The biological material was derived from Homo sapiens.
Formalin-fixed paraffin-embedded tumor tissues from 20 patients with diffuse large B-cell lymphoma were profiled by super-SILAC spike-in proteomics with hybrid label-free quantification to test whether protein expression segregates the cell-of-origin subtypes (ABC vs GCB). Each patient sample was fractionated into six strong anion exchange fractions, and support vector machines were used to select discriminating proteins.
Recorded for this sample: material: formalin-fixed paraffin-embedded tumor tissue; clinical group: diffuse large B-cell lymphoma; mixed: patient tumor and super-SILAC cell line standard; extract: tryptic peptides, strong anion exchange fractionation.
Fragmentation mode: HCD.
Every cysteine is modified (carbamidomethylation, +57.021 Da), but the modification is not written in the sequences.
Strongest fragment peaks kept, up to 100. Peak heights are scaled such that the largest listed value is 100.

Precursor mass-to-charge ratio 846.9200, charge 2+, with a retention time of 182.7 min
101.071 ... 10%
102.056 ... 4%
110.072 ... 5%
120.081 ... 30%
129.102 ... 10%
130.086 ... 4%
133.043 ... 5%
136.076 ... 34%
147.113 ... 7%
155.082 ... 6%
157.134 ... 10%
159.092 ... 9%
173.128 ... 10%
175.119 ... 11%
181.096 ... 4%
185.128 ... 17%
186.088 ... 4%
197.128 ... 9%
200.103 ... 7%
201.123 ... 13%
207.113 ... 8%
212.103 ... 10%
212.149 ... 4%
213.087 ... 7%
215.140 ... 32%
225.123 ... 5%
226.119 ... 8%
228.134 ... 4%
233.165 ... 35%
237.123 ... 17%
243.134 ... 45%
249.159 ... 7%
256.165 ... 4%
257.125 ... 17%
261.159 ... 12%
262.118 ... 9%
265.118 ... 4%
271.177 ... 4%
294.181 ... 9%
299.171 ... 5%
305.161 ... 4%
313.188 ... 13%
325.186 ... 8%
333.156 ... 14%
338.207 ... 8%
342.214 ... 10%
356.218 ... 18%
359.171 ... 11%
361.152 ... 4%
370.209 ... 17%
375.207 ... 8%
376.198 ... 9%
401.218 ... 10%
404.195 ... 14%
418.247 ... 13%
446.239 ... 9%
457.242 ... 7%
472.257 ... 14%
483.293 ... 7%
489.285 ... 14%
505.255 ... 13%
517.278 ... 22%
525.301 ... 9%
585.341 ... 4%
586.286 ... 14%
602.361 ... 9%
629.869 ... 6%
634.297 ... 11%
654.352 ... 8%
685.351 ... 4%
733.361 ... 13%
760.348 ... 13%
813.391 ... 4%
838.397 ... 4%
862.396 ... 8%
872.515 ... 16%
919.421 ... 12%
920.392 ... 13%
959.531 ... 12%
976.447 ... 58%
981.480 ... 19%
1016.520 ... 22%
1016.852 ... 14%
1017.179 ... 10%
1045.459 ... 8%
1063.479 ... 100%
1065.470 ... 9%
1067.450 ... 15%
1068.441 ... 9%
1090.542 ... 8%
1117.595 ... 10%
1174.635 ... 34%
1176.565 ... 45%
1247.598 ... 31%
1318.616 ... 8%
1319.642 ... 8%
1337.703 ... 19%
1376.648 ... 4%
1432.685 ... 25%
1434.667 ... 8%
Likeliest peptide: LFGGAALSGGEVESGWR
Posterior probability: 0.99
Alternative assignments: none close
Modified residues: none
Chemical formula: C75H113N21O24
Monoisotopic mass: 1691.8267 Da
Matched intensity: 42%
Observed mass: 1691.825 Da
Ions assigned:
mz,ion
102.056,immonium E
120.081,immonium F
159.092,immonium W
175.119,y1
186.088,GGA internal
200.103,GAA internal
233.165,a2
256.165,AAL internal
257.125,GGAA internal
261.159,b2
262.118,FGG internal
313.188,GAAL internal
333.156,FGGA internal
375.207,b4
418.247,a5
446.239,b5
489.285,a6
505.255,y4
517.278,b6
634.297,y5
733.361,y6
838.397,prec-NH3^2
862.396,y7
919.421,y8
976.447,y9
1045.459,y10-H2O
1063.479,y10
1176.565,y11
1247.598,y12
1432.685,y15